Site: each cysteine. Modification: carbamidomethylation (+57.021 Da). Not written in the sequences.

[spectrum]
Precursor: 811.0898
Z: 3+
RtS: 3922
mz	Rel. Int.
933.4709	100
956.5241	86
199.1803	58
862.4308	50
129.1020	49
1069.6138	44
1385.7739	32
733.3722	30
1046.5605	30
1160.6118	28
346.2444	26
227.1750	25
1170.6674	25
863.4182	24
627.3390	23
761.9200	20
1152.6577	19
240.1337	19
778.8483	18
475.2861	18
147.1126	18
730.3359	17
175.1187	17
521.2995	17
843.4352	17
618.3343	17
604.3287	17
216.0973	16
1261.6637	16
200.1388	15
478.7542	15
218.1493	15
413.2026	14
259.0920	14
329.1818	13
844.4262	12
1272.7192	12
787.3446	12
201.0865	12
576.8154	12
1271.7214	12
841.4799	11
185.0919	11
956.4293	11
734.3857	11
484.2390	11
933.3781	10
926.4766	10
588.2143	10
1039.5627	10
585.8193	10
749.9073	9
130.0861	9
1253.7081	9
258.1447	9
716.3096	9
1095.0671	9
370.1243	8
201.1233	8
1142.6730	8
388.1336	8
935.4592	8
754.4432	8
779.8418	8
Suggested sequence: LLEERISDLTTNLAEEEEKAK
Probability: 99%
Alternatives: nothing close
Modified residues: none | Chemical formula: C103H175N27O40 | Intensity explained: 32% | Cleavages seen: 12 of 20
Annotated peaks: 199.1803 -> a2 | 129.1020 -> y1-H2O | 733.3722 -> y6 | 346.2444 -> y3 | 227.1750 -> b2 | 627.3390 -> b11-H2O(2+) | 475.2861 -> y4 | 147.1126 -> y1 | 604.3287 -> y5 | 200.1388 -> y2-H2O | 478.7542 -> b8(2+) | 218.1493 -> y2 | 329.1818 -> internal-TNL | 576.8154 -> b10-H2O(2+) | 841.4799 -> b7 | 585.8193 -> b10(2+) | 749.9073 -> b13(2+) | 130.0861 -> y1-NH3 | 370.1243 -> internal-EEE-H2O | 201.1233 -> y2-NH3 | 388.1336 -> internal-EEE | 754.4432 -> b6

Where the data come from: Sample origin: Homo sapiens. Experimental condition: clinical group: histologically normal; time: fetal; material: gut; extract: basic reversed-phase peptide fractionation; method: basic reversed-phase fractionation, LTQ Orbitrap Elite; fraction: 09. Digestion of the proteins employed trypsin. For these spectra the fragmentation method was HCD.